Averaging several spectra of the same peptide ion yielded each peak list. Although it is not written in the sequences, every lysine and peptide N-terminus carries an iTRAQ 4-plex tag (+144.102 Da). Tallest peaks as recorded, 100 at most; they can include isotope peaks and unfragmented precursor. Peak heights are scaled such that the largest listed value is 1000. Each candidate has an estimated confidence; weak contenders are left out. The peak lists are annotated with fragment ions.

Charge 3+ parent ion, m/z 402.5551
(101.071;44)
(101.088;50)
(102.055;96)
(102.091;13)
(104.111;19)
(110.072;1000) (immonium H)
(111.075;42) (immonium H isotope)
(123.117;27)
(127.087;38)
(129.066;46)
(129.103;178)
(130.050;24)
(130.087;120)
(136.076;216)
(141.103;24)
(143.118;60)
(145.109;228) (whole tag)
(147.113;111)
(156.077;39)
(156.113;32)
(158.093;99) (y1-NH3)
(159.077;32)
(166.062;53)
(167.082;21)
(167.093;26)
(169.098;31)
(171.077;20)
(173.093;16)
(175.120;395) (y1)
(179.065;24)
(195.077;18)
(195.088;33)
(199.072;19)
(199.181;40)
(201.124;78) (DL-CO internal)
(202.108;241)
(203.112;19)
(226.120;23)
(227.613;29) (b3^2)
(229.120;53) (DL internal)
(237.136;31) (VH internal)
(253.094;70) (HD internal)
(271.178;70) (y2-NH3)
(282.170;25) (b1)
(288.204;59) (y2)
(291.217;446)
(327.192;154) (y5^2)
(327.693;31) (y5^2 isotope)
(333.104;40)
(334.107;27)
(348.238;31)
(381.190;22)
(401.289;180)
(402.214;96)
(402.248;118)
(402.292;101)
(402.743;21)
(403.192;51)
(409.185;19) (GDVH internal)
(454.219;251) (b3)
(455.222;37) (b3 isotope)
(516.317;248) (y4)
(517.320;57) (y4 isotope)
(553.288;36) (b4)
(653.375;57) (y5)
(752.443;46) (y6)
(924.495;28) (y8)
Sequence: HGDVHDLLR [99%]
Elemental formula: C49[13C]3H84N17[15N]O15; Calculated mass: 1204.6435 Da; Matched intensity: 52%; Bond coverage: 6 of 8

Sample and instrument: This one is from Plasmodium falciparum. Peptides were fragmented with HCD.